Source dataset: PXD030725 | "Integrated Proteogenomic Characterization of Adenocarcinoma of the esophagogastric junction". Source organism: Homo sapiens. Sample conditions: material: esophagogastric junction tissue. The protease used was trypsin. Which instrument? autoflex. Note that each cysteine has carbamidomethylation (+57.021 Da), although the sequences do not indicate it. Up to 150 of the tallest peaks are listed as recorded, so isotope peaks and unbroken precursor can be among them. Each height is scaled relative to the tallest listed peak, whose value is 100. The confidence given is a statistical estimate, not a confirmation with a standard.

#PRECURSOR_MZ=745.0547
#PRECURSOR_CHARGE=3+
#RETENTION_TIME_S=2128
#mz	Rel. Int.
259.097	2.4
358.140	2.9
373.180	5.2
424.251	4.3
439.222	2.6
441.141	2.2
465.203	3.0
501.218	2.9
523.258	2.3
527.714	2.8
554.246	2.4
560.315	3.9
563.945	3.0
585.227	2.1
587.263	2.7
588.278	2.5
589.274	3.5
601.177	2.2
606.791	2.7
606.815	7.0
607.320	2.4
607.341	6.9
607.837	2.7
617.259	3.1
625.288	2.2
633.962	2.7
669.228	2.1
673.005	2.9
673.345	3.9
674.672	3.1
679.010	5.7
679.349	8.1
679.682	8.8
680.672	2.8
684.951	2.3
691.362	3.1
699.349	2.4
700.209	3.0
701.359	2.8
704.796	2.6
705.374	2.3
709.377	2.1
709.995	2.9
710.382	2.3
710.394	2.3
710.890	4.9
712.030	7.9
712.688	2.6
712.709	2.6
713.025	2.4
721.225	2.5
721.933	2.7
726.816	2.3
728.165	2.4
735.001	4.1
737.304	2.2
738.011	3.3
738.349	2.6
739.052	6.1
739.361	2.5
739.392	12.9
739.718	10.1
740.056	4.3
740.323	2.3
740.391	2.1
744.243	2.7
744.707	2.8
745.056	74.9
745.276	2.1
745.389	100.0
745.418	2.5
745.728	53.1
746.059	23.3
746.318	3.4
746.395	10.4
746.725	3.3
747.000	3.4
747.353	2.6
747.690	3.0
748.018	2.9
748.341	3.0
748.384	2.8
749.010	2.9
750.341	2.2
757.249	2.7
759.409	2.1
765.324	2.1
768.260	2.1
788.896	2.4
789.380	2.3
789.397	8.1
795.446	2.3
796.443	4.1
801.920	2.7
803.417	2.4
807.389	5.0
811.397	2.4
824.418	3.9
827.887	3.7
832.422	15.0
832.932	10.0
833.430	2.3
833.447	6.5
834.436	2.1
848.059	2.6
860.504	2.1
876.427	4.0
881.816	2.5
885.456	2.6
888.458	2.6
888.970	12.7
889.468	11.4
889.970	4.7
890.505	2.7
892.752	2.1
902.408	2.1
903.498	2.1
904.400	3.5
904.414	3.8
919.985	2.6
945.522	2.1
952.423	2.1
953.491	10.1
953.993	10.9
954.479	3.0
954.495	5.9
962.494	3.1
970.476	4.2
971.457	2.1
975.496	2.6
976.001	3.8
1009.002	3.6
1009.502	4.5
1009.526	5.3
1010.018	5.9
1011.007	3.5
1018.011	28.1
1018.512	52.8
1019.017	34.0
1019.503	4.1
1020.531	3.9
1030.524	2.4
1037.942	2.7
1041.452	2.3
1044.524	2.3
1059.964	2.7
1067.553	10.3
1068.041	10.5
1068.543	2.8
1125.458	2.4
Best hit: VVEELEDRPELQHVYLHK
Confidence in the match: 0.99
Competing matches: n/a
PTMs: none; Formula: C100H157N27O31; Mass error: -5.2 ppm; From protein: Vacuolar protein sorting-associated protein 41 homolog (VPS41, P49754); Residues: 583-600; Observed mass: 2232.142 Da; Stretches of unproven order: P9-Q12, H13-V14, Y15-L16, H17-K18
Peaks accounted for: 745.389 = parent+++ M+1; 745.056 = parent+++; 745.728 = parent+++ M+2; 1018.512 = y16++ M+1; 1019.017 = y16++ M+2; 1018.011 = y16++; 746.059 = parent+++ M+3; 832.422 = y13++; 739.392 = parent-H2O+++ M+1; 888.970 = y14++; 889.468 = y14++ M+1; 953.993 = y15++ M+1; 953.491 = y15++; 679.682 = y16+++ M+2; 679.349 = y16+++ M+1; 712.030 = y17+++; 739.052 = parent-H2O+++; 954.495 = y15++ M+2; 679.010 = y16+++; 889.970 = y14++ M+2; 1009.502 = y16-H2O++ M+1; 970.476 = b8; 796.443 = y6; 560.315 = y4; 976.001 = b16++ M+1; 1009.002 = y16-H2O++; 501.218 = internal EELE; 975.496 = b16++; 439.222 = b4-H2O; 699.349 = b6; 710.394 = y11++